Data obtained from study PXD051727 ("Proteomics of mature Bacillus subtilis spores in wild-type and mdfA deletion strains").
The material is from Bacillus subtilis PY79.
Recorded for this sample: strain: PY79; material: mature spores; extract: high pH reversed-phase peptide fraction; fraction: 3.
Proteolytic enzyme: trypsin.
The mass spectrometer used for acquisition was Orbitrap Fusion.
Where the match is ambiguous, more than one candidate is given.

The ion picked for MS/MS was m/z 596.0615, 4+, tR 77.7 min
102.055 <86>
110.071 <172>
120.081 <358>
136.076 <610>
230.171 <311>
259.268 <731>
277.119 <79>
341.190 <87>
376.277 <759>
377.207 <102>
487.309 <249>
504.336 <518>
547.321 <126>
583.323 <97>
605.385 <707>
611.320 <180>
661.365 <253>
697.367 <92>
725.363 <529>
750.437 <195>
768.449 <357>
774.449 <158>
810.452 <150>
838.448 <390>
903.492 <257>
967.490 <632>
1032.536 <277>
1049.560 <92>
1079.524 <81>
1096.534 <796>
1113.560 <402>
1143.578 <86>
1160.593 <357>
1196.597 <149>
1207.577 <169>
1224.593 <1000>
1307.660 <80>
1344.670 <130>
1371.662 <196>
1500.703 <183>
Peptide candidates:
  [+229.1629]-M[+15.9949]PHNLEEQFEIYTQK[+229.1629], confident
Formula: C101[13C]8H167N23[15N]2O32S
Mass error: +1.3 ppm
Explained intensity: 85%
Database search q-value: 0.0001
From protein: Pyruvate dehydrogenase E1 component subunit alpha (pdhA, P21881)
Neutral mass: 2380.217 Da
Residues the ladder does not order: P2-H3
Annotation: 376.277 -> y1, 504.336 -> y2, 605.385 -> y3, 768.449 -> y4, 377.207 -> b1, 611.320 -> b3, 725.363 -> b4, 838.448 -> b5, 967.490 -> b6, 1096.534 -> b7, 1224.593 -> b8, 1371.662 -> b9, 1500.703 -> b10, 487.309 -> y2-NH3, 750.437 -> y4-H2O, 547.321 -> b3-CH4SO, 661.365 -> b4-CH4SO, 774.449 -> b5-CH4SO, 903.492 -> b6-CH4SO, 1032.536 -> b7-CH4SO, 1160.593 -> b8-CH4SO, 1307.660 -> b9-CH4SO, 583.323 -> a3, 697.367 -> a4, 810.452 -> a5, 1196.597 -> a8, 277.119 -> int. FE, 102.055 -> Imm-E, 110.071 -> Imm-H, 120.081 -> Imm-F, 136.076 -> Imm-Y, 230.171 -> intact tag